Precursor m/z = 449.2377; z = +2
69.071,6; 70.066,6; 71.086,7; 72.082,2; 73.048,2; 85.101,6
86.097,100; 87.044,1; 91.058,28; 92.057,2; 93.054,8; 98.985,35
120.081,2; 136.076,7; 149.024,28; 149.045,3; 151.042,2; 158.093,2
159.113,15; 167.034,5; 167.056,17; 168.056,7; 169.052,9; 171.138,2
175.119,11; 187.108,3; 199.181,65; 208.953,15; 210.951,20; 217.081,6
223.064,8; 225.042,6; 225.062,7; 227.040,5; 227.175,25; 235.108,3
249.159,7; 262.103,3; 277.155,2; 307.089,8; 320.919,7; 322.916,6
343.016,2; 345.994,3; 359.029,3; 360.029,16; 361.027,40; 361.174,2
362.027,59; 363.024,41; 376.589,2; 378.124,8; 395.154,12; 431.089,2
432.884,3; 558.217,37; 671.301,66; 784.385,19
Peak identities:
175.119  y1
395.154  y3
558.217  y4
671.301  y5
784.385  y6
227.175  b2
158.093  y1-17
307.089  y2-17
378.124  y3-17
199.181  a2
235.108  int(YA)
249.159  int(LY-28)
277.155  int(LY)
86.097  Imm-L/I
136.076  Imm-Y
Potential peptides:
1) ILLYAC[+45.9877]R (confidence 99%)
Theoretical neutral mass: 896.4612 Da
Precursor mass error: -0.4 ppm
Backbone bonds with an ion: 5 of 6
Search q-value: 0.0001
Species: Homo sapiens
Neutral mass: 896.461 Da
Residues whose order the peaks leave open: A5-C6

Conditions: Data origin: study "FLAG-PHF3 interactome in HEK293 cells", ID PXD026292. Organism: Homo sapiens. Cleaved with trypsin. MS2 spectra: HCD, acquired on Q Exactive.